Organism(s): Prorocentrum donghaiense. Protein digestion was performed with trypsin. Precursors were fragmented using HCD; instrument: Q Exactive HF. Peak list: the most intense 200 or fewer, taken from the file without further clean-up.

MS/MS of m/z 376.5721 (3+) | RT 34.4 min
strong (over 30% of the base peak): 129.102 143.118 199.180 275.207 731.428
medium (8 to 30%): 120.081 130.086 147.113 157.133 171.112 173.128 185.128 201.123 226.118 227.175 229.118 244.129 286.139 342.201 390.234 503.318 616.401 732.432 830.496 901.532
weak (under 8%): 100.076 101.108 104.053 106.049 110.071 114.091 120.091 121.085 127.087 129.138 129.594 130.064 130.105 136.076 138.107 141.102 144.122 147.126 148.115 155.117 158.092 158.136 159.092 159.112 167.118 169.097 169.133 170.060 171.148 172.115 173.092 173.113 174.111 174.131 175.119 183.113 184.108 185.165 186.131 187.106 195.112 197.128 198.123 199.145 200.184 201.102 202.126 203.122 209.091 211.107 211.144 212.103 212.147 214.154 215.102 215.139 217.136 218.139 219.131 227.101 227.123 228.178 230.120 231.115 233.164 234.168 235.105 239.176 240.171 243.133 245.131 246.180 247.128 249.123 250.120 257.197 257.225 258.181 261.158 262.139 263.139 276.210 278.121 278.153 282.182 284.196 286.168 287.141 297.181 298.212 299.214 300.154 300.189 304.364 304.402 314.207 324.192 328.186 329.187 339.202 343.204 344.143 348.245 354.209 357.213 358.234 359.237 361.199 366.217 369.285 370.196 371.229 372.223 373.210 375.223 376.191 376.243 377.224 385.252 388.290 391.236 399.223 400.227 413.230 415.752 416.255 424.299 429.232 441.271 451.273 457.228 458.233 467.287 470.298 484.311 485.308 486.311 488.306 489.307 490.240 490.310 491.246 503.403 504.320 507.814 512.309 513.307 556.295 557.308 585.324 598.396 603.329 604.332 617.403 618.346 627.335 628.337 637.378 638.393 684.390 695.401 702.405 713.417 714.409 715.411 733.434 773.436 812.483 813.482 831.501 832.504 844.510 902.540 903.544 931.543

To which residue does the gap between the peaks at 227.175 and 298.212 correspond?
A gap of 71.037 fits alanine (A), residue mass 71.037.

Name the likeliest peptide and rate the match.
* IIAVDLLDKK - confident

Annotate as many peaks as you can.
101.108 immonium K, 129.102 y1-H2O, 129.594 y2-NH3²⁺, 130.086 y1-NH3, 138.107 y2²⁺, 143.118 int. AV-CO, 144.122 int. AV-CO 13C, 147.113 y1, 148.115 y1 13C, 157.133 int. IA-CO, 158.136 int. IA-CO 13C, 171.112 int. AV, 172.115 int. AV 13C, 185.128 int. IA, 186.131 int. IA 13C, 187.106 y3-NH3²⁺, 199.180 a2, 200.184 a2 13C, 201.123 int. DL-CO, 202.126 int. DL-CO 13C, 215.102 int. VD, 227.175 b2, 228.178 b2 13C, 229.118 int. DL, 230.120 int. DL 13C, 244.129 int. DK, 245.131 int. DK 13C, 257.197 y2-H2O, 258.181 y2-NH3, 275.207 y2, 276.210 y2 13C, 284.196 int. IAV, 286.139 int. AVD, 287.141 int. AVD 13C, 298.212 b3, 299.214 b3 13C, 300.189 y5-NH3²⁺, 328.186 int. VDL, 329.187 int. VDL 13C, 342.201 int. DLL, 343.204 int. DLL 13C, 357.213 y6-H2O²⁺, 366.217 y6²⁺, 372.223 y3-H2O, 373.210 y3-NH3, 390.234 y3, 391.236 y3 13C, 399.223 int. IAVD, 400.227 int. IAVD 13C, 415.752 y7²⁺, 416.255 y7²⁺ 13C, 441.271 int. VDLL, 451.273 y8²⁺, 457.228 int. DLLD, 458.233 int. DLLD 13C, 470.298 int. LLDK, 484.311 a5, 485.308 y4-H2O, 486.311 y4-H2O 13C, 503.318 y4, 504.320 y4 13C, 507.814 y9²⁺, 512.309 b5, 598.396 y5-H2O, 616.401 y5, 617.403 y5 13C, 713.417 y6-H2O, 714.409 y6-NH3, 715.411 y6-NH3 13C, 731.428 y6, 732.432 y6 13C, 733.434 y6 13C2, 812.483 y7-H2O, 813.482 y7-H2O 13C, 830.496 y7, 831.501 y7 13C, 832.504 y7 13C2, 901.532 y8, 902.540 y8 13C, 903.544 y8 13C2

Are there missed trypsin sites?
Uncut after K9; total 1.

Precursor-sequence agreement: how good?
Taking 376.5727 as the calculated m/z, the error equals -1.5 ppm.